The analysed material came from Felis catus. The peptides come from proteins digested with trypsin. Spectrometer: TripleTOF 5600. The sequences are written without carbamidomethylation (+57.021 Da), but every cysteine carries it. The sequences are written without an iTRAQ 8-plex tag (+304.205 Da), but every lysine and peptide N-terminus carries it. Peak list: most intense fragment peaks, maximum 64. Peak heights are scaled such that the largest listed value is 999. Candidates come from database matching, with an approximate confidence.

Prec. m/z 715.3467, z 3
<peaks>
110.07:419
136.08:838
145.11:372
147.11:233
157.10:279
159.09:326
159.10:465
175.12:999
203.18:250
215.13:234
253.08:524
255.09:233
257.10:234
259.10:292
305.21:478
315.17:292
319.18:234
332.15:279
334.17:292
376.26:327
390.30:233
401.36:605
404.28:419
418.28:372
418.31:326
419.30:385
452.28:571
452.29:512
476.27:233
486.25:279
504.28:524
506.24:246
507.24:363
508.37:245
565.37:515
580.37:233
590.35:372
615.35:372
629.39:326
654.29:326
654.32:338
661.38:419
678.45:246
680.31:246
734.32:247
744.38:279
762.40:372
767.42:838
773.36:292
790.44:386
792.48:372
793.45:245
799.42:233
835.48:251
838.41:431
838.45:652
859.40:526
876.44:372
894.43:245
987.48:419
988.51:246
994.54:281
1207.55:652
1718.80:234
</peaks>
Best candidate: FYEDQYGVALFNSMR
Probability correct: 0.99
Modified residues: only the fixed ones | Elemental formula: C91[13C]7H142N23[15N]O28S | Calculated monoisotopic mass: 2143.0351 Da | Precursor error: -7.9 ppm | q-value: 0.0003 | Organism: Felis catus | Measured neutral mass: 2143.018 Da | Order taken from the database: Y6-G7, A9-F11, N12-M14
Peak assignments: y1 (175.12); imm(Y) (136.08); b7 (1207.55); b1 (452.28); b4 (859.40); intact tag (305.21); y7 (838.41); b5 (987.48); b2 (615.35); y4 (507.24); b3 (744.38)